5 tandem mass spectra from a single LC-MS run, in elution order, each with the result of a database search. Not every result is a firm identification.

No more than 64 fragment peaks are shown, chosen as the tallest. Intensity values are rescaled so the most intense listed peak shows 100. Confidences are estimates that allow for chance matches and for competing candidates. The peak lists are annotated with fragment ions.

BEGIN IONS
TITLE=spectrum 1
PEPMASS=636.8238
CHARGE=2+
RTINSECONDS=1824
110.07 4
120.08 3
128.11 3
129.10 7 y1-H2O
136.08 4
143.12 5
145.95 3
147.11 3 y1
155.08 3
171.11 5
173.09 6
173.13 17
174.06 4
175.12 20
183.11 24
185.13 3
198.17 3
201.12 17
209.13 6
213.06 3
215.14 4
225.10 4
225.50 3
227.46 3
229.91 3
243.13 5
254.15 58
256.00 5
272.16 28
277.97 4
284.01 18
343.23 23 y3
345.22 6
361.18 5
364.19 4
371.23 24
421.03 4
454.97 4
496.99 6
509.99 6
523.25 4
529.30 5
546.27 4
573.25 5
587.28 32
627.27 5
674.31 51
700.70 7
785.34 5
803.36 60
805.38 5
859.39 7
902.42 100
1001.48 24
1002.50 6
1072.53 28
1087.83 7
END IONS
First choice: [Carbamyl]-EVVVESEDPVK, probability 0.40 / anything else, probability 0.60

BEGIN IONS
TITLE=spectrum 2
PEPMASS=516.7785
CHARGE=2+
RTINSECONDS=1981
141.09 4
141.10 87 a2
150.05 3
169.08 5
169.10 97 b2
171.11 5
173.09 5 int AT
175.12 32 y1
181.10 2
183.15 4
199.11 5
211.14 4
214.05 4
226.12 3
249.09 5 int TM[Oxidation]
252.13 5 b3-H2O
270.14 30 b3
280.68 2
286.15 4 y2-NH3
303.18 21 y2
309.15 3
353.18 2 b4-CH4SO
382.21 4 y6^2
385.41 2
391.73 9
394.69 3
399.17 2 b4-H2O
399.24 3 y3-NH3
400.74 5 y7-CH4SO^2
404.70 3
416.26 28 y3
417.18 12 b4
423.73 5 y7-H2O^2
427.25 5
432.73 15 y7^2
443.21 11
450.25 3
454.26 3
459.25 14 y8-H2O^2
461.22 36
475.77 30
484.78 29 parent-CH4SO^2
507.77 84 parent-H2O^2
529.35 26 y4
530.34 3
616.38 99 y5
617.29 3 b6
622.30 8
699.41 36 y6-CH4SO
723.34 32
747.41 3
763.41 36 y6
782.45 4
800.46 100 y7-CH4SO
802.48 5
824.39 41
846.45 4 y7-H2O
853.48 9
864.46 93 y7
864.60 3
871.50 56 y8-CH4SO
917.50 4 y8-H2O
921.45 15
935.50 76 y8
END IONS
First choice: PATM[Oxidation]SLLQR, probability 0.99
Molecular formula: C43H77N13O14S | Calculated mass: 1031.5434 Da | Error: -0.9 ppm | Bonds covered: 8 of 8

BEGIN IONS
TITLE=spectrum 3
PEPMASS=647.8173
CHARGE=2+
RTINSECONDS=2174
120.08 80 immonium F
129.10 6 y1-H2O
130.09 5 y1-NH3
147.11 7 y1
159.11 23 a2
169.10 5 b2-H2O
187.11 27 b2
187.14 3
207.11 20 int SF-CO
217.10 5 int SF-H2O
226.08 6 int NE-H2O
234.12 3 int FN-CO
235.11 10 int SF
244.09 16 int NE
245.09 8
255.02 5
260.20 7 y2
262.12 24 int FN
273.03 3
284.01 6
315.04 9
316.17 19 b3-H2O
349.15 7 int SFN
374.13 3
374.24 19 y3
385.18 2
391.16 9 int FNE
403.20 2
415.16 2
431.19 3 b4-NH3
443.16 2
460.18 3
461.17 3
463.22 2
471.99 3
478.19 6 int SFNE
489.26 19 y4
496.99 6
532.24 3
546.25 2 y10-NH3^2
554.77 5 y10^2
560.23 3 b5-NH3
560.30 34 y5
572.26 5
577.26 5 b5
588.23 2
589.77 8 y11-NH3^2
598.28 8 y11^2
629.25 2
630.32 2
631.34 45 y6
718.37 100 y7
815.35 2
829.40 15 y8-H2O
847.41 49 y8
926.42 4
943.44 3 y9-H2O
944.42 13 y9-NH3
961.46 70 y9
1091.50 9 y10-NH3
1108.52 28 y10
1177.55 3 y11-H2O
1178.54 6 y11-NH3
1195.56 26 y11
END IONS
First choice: VSFNESAADNLK, probability 0.99
Molecular formula: C55H87N15O21 | Calculated mass: 1293.6201 Da | Error: -0.0 ppm | Bonds covered: 11 of 11

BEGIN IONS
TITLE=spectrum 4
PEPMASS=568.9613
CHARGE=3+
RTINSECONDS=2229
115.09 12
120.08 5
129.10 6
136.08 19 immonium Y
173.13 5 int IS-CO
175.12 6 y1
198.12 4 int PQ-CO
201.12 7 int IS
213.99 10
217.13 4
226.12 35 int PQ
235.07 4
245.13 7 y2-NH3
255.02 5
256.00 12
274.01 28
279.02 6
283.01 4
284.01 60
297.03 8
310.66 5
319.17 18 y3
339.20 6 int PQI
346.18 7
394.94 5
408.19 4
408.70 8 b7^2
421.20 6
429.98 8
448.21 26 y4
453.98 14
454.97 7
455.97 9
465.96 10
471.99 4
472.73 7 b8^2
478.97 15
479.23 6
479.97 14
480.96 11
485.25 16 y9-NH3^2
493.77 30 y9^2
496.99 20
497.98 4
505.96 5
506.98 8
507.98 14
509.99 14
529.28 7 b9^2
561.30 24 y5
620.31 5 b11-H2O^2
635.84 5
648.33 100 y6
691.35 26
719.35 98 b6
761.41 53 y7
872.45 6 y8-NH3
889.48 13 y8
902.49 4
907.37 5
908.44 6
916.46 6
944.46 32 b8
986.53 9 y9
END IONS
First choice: [Acetyl]-NKEAYAPQISLEGSR, probability 0.90
Molecular formula: C73H117N21O26 | Calculated mass: 1703.8479 Da | Error: +8.3 ppm | Bonds covered: 8 of 14

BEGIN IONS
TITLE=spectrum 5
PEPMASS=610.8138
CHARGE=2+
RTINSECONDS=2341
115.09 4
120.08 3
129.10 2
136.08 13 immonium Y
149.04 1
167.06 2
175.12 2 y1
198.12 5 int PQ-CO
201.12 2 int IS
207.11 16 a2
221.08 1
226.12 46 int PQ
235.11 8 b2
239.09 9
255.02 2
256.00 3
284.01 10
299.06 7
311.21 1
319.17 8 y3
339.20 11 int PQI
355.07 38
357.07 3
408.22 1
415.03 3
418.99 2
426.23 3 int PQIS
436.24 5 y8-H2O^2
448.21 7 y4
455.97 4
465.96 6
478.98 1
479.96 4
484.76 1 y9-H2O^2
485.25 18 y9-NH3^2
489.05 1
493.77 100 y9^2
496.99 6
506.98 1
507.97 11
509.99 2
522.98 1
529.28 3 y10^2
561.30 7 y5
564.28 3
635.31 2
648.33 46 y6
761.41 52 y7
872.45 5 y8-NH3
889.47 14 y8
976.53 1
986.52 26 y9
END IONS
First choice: YAPQISLEGSR, probability 0.99
Molecular formula: C53H85N15O18 | Calculated mass: 1219.6197 Da | Error: -5.4 ppm | Bonds covered: 9 of 10

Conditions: Taxon: Homo sapiens. Precursor fragmentation: HCD.